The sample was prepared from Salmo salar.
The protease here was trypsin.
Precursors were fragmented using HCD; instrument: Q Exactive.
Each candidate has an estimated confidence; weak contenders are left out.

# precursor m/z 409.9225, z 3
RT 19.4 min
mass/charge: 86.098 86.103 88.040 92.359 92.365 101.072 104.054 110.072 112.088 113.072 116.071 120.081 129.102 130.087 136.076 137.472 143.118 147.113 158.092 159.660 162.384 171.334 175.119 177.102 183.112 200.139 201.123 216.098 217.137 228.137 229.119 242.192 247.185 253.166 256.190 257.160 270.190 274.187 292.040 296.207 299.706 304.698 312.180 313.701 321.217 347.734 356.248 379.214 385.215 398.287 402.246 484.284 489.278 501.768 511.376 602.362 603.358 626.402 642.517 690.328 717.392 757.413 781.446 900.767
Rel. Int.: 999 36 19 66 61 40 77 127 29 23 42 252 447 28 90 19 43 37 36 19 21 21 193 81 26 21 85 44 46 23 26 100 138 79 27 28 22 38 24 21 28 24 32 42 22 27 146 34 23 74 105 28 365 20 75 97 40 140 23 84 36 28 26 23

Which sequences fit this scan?
LRKIDLSQVR
Estimated probability: 0.99

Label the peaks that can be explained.
y1+ at 175.119, y2+ at 274.187, y3+ at 402.246, y4+ at 489.278, y5+ at 602.362, y6+ at 717.392, b2+ at 270.190, b3+ at 398.287, b4+ at 511.376, b4++ at 256.190, b5+ at 626.402, b5++ at 313.701, y1-NH3+ at 158.092, y2-NH3+ at 257.160, y3-NH3+ at 385.215, b2-NH3+ at 253.166, b4-H2O++ at 247.185, b5-H2O++ at 304.698, int(LS-H2O) at 183.112, int(QV-CO) at 200.139, int(LS) at 201.123, int(SQ) at 216.098, int(QV) at 228.137, int(ID) at 229.119, imm. L/I at 86.098, imm. D at 88.040, imm. Q at 101.072, imm. R-NH3 at 112.088